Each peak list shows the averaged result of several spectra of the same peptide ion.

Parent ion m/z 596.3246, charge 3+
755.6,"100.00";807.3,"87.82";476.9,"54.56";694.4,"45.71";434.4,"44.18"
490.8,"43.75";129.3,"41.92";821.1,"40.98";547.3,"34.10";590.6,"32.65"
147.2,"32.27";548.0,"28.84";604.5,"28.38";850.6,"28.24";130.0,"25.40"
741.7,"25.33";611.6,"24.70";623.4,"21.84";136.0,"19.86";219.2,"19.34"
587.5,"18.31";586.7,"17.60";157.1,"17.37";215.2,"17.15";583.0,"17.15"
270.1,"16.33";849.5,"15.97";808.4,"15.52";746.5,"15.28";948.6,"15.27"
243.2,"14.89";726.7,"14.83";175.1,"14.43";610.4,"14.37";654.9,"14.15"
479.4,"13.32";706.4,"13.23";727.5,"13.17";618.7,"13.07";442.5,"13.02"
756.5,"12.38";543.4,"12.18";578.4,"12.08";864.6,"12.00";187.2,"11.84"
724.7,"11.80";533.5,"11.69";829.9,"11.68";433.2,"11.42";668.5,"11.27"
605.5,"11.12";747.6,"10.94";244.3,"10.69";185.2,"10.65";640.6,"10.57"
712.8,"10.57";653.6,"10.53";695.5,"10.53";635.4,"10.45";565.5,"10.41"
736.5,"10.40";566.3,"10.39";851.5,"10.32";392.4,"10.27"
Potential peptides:
  RRPELTNIIAGSSGGMK, probability 99%
Mods: none
Chemical formula: C74H131N25O24S
Calculated mass: 1785.9520 Da
Backbone bonds with an ion: 8 of 16
Peak annotations: 147.2: y1, 479.4: y5, 623.4: y7, 694.4: y8, 434.4: b7 2+, 490.8: b8 2+, 547.3: b9 2+, 583.0: b10 2+, 611.6: b11 2+, 654.9: b12 2+, 755.6: b15 2+, 821.1: b16 2+, 635.4: b5-NH3, 736.5: b6-NH3, 849.5: b7-H2O, 850.6: b7-NH3, 129.3: a1 or y1-H2O, 392.4: y4 or b3-H2O, 807.3: y9 or y16-H2O 2+, 590.6: prec-H2O 3+, 695.5: y8 isotope, 851.5: b7-NH3 isotope

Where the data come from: Source organism: Zea mays. The technique used to fragment the peptides was HCD. Fragment masses are of low resolution, good to about 0.5 m/z.